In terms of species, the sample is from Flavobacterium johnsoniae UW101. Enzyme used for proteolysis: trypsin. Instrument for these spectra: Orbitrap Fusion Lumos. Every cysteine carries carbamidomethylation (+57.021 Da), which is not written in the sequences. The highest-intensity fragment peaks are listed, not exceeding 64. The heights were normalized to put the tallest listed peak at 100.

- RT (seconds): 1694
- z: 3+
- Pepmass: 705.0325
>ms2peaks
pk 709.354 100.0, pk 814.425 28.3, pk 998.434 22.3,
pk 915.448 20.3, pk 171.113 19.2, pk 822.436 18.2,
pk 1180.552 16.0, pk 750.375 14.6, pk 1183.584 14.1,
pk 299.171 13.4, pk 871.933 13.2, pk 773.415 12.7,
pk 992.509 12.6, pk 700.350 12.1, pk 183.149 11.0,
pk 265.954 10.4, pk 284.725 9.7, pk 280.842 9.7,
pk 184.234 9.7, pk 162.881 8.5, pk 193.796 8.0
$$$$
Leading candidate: GLLSDPIPHCHIVSTTTHK 0.90
Modifications: only the fixed ones | Chemical formula: C92H149N27O28S | Calculated monoisotopic mass: 2112.0786 Da | Precursor mass error: -1.4 ppm | Matched intensity: 52% | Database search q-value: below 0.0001 | From protein: Serine hydroxymethyltransferase (glyA, A5FEF4) | Protein positions: 204-222 | Taxon: Flavobacterium johnsoniae | Precursor neutral mass: 2112.076 Da
Annotated peaks: 171.11 [b2]; 700.35 [y12-H2O 2+]; 709.35 [y12 2+]; 773.42 [y7]; 814.43 [b15 2+]; 871.93 [y15 2+]; 1183.58 [y10]